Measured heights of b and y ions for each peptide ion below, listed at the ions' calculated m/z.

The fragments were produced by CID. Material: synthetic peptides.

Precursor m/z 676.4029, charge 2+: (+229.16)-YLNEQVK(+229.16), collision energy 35
376.276 86 y1
393.234 82 b1
475.344 45 y2
506.318 50 b2
603.403 86 y3
620.361 68 b3
732.445 32 y4
749.403 77 b4
846.488 100 y5
877.462 68 b5
959.572 91 y6
976.530 68 b6

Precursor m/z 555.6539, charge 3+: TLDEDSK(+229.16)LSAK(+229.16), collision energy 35
215.139 3 b2
330.166 3 b3
376.276 25 y1
447.313 33 y2
459.209 5 b4
502.847 8 y5 2+
509.766 24 b7 2+
534.345 100 y3
566.308 11 b8 2+
574.235 4 b5
603.877 5 y7 2+
609.824 17 b9 2+
645.343 13 b10 2+
647.429 21 y4
661.268 2 b6
668.398 6 y8 2+
725.911 21 y9 2+

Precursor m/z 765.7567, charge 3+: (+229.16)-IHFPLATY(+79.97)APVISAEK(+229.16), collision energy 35
376.276 12 y1
388.739 2 y5 2+
419.263 2 b5 2+
454.781 4 b6 2+
480.313 2 b2
486.800 11 y7 2+
505.318 29 y2
522.319 3 y8 2+
576.355 19 y3
626.820 15 b8 2+
627.382 18 b3
662.339 100 b9 2+
663.387 63 y4
694.357 4 y10 2+
710.865 17 b10 2+
729.876 2 y11 2+
776.472 30 y5
816.941 42 b12 2+
834.944 3 y13 2+
837.518 7 b5
860.457 2 b13 2+
875.540 3 y6
895.976 2 b14 2+
908.556 11 b6
960.497 16 b15 2+
972.593 36 y7
1009.603 2 b7
1043.630 5 y8
1252.633 3 b8
1286.660 2 y9
1323.670 16 b9

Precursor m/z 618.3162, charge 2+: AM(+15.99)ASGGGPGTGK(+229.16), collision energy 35
219.080 9 b2
290.117 6 b3
373.224 4 y6 2+
376.276 22 y1
377.149 16 b4
401.735 2 y7 2+
430.245 17 y8 2+
433.297 70 y2
434.170 18 b5
473.761 15 y9 2+
491.192 10 b6
509.280 40 y10 2+
534.345 28 y3
548.213 38 b7
582.798 11 y11 2+
591.366 29 y4
645.266 7 b8
688.419 100 y5
702.288 2 b9
745.441 40 y6
802.462 36 y7
803.335 24 b10
859.484 52 y8
860.357 17 b11
946.516 24 y9
1017.553 22 y10

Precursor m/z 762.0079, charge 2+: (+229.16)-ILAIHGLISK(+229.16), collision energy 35
343.254 27 b1
376.276 23 y1
417.774 2 b6 2+
442.282 4 y6 2+
456.338 33 b2
463.308 42 y2
474.316 10 b7 2+
498.824 2 y7 2+
527.375 75 b3
534.342 2 y8 2+
574.374 3 b9 2+
576.392 25 y3
590.884 7 y9 2+
640.460 84 b4
689.476 15 y4
746.497 70 y5
777.518 22 b5
834.540 14 b6
883.556 100 y6
947.624 23 b7
996.640 29 y7
1060.708 20 b8
1067.677 27 y8
1147.740 6 b9
1180.761 28 y9

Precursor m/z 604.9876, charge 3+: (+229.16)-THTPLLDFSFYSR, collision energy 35
234.642 4 b2 2+
262.151 8 y2
285.166 10 b3 2+
330.161 1 y5 2+
331.218 3 b1
333.692 2 b4 2+
390.234 67 b5 2+
403.695 3 y6 2+
425.214 19 y3
446.776 26 b6 2+
468.277 16 b2
504.290 100 b7 2+
517.751 3 y8 2+
569.324 72 b3
572.283 34 y4
574.293 4 y9 2+
577.824 28 b8 2+
621.340 12 b9 2+
622.819 75 y10 2+
659.315 59 y5
673.343 17 y11 2+
694.874 3 b10 2+
776.406 4 b11 2+
779.461 6 b5
806.383 59 y6
819.922 3 b12 2+
892.545 2 b6
921.410 73 y7
1007.572 2 b7
1034.494 35 y8
1147.578 6 y9
1244.631 6 y10

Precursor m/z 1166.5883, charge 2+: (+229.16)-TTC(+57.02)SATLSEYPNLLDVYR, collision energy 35
331.218 3 b1
338.182 2 y2
432.266 5 b2
437.251 34 y3
552.278 10 y4
592.296 12 b3
665.362 6 y5
679.328 18 b4
684.843 1 y11 2+
750.365 19 b5
778.446 3 y6
827.428 1 y14 2+
851.413 34 b6
892.489 4 y7
964.497 30 b7
989.541 66 y8
1001.483 100 y17 2+
1051.529 22 b8

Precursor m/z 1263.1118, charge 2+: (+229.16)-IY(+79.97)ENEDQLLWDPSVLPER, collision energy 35
401.214 2 y3
514.298 4 y4
586.284 3 b2
606.325 26 y10 2+
700.399 2 y6
715.327 3 b3
797.452 100 y7
829.369 4 b4
848.931 2 y14 2+
905.952 2 y15 2+
912.479 7 y8
958.412 4 b5
970.473 8 y16 2+
1073.439 24 b6
1091.988 3 y17 2+
1098.558 13 y9
1201.498 28 b7
1211.642 15 y10
1314.582 8 b8
1324.726 3 y11
1427.666 12 b9
1452.785 6 y12
1567.812 3 y13
1613.745 8 b10
1696.854 1 y14
1728.772 47 b11
1810.897 2 y15
1939.940 1 y16

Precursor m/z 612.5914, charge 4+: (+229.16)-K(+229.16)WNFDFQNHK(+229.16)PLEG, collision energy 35
386.742 1 y5 2+
415.219 12 y4
433.573 1 y9 3+
455.271 2 y6 2+
517.813 1 b4 2+
559.296 5 b9 3+
575.326 22 b5 2+
576.322 3 y8 2+
587.428 8 b1
648.861 3 b6 2+
649.856 7 y9 2+
678.382 100 b10 3+
712.890 4 b7 2+
769.911 13 b8 2+
772.477 5 y5
773.507 2 b2
838.441 7 b9 2+